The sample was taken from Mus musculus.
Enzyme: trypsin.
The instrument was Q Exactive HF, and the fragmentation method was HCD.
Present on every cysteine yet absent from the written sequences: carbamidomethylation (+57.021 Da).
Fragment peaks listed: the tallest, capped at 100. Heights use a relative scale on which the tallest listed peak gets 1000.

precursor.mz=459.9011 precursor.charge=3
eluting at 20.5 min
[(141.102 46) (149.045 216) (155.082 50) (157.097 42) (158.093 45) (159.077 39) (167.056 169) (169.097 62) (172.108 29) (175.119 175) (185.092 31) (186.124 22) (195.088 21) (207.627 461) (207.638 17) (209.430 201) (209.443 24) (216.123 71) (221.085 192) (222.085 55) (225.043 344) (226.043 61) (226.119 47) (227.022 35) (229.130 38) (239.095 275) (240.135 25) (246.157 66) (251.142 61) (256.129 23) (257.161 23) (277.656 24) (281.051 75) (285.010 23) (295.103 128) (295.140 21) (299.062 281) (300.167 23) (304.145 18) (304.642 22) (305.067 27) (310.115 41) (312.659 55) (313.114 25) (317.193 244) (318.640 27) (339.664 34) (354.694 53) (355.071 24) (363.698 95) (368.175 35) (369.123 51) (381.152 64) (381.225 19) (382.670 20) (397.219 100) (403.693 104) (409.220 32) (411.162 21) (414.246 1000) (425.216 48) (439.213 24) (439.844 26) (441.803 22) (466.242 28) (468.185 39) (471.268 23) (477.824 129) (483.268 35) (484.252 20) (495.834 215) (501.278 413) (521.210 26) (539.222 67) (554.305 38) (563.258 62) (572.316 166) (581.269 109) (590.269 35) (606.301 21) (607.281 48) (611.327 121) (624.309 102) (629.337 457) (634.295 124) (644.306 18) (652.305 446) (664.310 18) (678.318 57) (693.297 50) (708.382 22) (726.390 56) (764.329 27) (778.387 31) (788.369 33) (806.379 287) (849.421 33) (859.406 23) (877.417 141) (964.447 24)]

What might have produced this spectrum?
LGTHGDAPGASPAAR (high)

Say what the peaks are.
AP-CO internal: 141.102
PG internal: 155.082
SP-CO internal: 157.097
y1-NH3: 158.093
GT internal: 159.077
AP internal: 169.097
y1: 175.119
SP internal: 185.092
HG internal: 195.088
y4 2+: 207.627
APG internal: 226.119
y2-NH3: 229.130
PAA internal: 240.135
y2: 246.157
y5 2+: 251.142
ASP internal: 256.129
y6-H2O 2+: 277.656
y3-NH3: 300.167
HGD internal: 310.115
y3: 317.193
y8-H2O 2+: 354.694
y8 2+: 363.698
HGDA internal: 381.152
a4: 381.225
y4-NH3: 397.219
b9 2+: 403.693
b4: 409.220
THGD internal: 411.162
y4: 414.246
b10 2+: 439.213
b5: 466.242
y5-H2O: 483.268
y5-NH3: 484.252
y5: 501.278
y6-H2O: 554.305
b6-H2O: 563.258
y6: 572.316
b6: 581.269
y7-H2O: 611.327
a7: 624.309
y7: 629.337
b7-H2O: 634.295
b7: 652.305
y8-H2O: 708.382
y8: 726.390
a9: 778.387
b9-H2O: 788.369
b9: 806.379
a10: 849.421
b10-H2O: 859.406
b10: 877.417
b11: 964.447